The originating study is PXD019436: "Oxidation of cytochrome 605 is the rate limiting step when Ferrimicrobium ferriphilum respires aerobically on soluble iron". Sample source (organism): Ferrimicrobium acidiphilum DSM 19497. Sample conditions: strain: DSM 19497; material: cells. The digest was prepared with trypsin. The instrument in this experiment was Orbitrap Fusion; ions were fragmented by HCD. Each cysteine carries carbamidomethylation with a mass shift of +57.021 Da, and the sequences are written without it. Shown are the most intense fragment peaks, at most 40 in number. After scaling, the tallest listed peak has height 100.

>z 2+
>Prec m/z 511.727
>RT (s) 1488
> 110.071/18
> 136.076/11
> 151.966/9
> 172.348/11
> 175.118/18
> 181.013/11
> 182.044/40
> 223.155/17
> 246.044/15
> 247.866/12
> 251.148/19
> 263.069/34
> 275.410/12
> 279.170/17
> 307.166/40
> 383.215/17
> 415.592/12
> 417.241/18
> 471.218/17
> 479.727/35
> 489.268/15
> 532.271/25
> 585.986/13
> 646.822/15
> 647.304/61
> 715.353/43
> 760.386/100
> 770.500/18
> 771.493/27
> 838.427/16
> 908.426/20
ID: DM(+15.99)LDDELR (near certain, 99%)
Mods: oxidation on M2; Cleavages seen: 5 of 7; Species: Ferrimicrobium acidiphilum; Order not shown by the fragments: D1-M2, E6-L7
Explained peaks:
- 175.118: y1
- 417.241: y3
- 532.271: y4
- 647.304: y5
- 760.386: y6
- 263.069: b2
- 479.727: p-CH4SO++